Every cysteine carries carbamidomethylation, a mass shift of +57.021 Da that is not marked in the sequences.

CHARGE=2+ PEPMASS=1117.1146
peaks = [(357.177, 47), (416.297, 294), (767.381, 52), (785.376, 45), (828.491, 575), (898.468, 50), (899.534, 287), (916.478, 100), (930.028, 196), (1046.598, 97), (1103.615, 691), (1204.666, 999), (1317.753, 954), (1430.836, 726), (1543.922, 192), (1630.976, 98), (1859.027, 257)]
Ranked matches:
1) SVTSPMSLIITGFAPVTDIRK (prob. 99%)
Formula: C100H169N25O30S
Monoisotopic mass: 2232.2188 Da
Precursor mass error: -1.9 ppm
Matched intensity: 97%
Bonds covered: 10 of 20
Residues the ladder does not order: S1-S4, P5-S7, P15-D18, I19-K21
Assignments: 416.297 = y3; 828.491 = y7; 899.534 = y8; 1046.598 = y9; 1103.615 = y10; 1204.666 = y11; 1317.753 = y12; 1430.836 = y13; 1543.922 = y14; 1859.027 = y17; 930.028 = y17++; 916.478 = b9; 357.177 = b4-H2O; 785.376 = b8-H2O; 898.468 = b9-H2O

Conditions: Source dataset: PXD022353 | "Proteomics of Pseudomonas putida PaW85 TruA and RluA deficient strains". The biological material was derived from Pseudomonas putida KT2440. Sample details: strain: PaW85 (KT2440 isogenic); material: whole cells; genotype: rluA deletion; medium: M9 glucose + casamino acids; time: mid-log phase. The digesting enzyme was trypsin. The instrument used was LTQ Orbitrap XL.